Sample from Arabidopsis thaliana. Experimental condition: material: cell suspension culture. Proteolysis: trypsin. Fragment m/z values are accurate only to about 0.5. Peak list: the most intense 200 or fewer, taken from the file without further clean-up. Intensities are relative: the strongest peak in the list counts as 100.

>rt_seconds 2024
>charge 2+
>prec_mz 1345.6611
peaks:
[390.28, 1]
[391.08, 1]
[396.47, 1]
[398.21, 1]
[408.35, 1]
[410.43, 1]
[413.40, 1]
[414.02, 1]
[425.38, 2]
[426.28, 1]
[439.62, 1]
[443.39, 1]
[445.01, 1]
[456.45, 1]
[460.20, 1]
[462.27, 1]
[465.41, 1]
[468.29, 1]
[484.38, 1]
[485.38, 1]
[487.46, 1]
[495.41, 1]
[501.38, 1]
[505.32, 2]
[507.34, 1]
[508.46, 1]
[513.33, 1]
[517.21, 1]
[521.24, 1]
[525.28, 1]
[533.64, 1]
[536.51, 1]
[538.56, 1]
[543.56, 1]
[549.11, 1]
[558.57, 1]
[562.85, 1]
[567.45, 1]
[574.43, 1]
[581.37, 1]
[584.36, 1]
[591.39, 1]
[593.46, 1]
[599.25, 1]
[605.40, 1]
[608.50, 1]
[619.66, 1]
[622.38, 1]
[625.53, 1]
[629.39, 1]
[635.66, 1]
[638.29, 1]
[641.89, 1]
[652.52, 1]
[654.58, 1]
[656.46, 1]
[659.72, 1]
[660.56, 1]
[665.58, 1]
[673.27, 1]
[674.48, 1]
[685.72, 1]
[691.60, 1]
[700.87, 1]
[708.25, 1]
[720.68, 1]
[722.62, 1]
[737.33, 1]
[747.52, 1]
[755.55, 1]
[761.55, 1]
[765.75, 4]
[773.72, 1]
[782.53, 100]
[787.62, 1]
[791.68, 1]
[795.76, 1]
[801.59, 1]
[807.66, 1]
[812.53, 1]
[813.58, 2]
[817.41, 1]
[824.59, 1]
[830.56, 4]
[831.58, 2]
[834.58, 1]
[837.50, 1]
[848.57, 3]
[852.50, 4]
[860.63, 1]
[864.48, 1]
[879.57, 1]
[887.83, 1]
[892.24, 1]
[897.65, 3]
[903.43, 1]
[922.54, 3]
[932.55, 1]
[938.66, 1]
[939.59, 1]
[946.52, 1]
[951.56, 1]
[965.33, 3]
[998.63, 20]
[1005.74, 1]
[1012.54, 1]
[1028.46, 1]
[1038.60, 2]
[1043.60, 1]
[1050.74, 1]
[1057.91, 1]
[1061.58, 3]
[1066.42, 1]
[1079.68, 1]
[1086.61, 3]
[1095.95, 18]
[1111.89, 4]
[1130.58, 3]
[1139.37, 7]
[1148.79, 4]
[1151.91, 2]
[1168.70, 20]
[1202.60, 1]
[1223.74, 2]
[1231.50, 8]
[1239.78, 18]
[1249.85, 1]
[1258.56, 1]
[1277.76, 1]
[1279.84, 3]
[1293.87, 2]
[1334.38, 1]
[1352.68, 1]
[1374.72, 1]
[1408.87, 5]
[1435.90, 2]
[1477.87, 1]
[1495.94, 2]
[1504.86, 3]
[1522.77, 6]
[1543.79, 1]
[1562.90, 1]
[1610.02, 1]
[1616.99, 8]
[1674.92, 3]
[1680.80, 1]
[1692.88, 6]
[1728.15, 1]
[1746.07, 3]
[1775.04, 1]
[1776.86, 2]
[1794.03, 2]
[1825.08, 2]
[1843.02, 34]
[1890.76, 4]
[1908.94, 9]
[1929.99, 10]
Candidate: DIANSPYSPEYDVAGITDPFLHIR (prob. 0.99)
Modified residues: none | Molecular formula: C122H180N30O39 | Mass error: +2.0 ppm | Intensity explained: 70% | Cleavages seen: 14 of 23 | Neutral mass: 2689.308 Da | Stretches of unproven order: D1-I2, A3-N4, P6-Y7, Y11-V13, P19-L21, H22-R24
Identified fragments:
y6	782.53
y16	1843.02
y8	998.63
y10	1168.70
y11	1239.78
y19++	1095.95
y17	1929.99
b18	1908.94
y22++	1231.50
y14	1616.99
y20++	1139.37
b14	1522.77
b16	1692.88
b8-H2O	830.56
y9	1111.89
y19-H2O++	1086.61
b8	848.57
y7	897.65
y15	1746.07
b16-H2O	1674.92
b14-H2O	1504.86
y3	425.38
y13-H2O	1435.90
b8-H2O iso1	831.58
y3 iso1	426.28